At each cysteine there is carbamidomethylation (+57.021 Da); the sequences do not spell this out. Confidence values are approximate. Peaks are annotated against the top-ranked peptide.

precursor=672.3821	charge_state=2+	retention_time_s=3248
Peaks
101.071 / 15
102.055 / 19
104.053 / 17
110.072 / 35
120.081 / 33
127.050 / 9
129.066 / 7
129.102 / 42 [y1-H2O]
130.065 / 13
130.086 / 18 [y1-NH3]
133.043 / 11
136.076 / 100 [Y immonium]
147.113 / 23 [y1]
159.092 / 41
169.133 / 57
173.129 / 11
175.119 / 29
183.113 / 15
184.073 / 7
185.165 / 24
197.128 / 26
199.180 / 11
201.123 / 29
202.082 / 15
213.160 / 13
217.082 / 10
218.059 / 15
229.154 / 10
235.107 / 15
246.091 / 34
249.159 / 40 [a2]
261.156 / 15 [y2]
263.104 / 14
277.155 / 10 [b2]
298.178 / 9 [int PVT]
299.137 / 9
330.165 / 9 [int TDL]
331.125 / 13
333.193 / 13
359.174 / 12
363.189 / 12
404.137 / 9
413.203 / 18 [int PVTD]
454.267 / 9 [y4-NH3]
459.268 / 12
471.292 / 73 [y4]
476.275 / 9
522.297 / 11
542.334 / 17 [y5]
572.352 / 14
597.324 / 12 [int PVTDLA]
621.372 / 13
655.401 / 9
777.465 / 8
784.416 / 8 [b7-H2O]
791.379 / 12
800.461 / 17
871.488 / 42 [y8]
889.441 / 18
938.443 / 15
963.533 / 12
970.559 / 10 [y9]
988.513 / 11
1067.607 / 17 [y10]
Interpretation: YLPVTDLAPLNK
Assignment confidence: almost certain, 99%
PTMs: none; Molecular formula: C63H102N14O18; Monoisotopic mass: 1342.7497 Da; Mass error: -0.0 ppm; Intensity explained: 38%; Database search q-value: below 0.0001; Order not fixed by the main ion series: Y1-L2, T5-L7, P9-L10

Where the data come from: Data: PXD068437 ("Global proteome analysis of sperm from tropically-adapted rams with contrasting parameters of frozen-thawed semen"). The sample originates from Ovis aries. Sample details: strain: hair sheep. The proteins were cleaved with trypsin. Instrument: Q Exactive Plus.